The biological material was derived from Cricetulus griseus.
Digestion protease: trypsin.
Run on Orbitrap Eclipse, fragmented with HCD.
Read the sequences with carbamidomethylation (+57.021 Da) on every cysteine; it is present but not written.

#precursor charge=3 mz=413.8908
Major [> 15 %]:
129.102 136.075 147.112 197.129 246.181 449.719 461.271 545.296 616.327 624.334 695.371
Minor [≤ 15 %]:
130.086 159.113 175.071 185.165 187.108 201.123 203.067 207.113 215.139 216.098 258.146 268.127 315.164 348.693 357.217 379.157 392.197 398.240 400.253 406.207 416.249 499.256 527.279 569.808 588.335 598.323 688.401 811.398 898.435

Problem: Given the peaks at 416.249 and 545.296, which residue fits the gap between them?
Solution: The gap comes to 129.047. The residue that fits is glutamate (E), residue mass 129.043.

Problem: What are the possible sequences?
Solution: {"KLSSEAYSQVK": "99%"}

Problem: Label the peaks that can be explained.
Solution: 136.075 -> Y immonium, 461.271 -> y(4)+, 129.102 -> y(1)-H2O+, 624.334 -> y(5)+, 147.112 -> y(1)+, 616.327 -> b(6)+, 545.296 -> b(5)+, 246.181 -> y(2)+, 695.371 -> y(6)+, 130.086 -> y(1)-NH3+, 216.098 -> int. SQ, 416.249 -> b(4)+, 527.279 -> b(5)-H2O+, 398.240 -> b(4)-H2O+, 357.217 -> y(3)-NH3+, 598.323 -> b(6)-H2O+, 201.123 -> int. LS, 175.071 -> int. SS, 315.164 -> int. SQV, 588.335 -> a(6)+

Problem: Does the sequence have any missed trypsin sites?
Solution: 1; cleavage was missed after K1.

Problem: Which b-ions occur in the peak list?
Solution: b4, b5 and b6.

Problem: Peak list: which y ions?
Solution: y1, y2, y4, y5 and y6.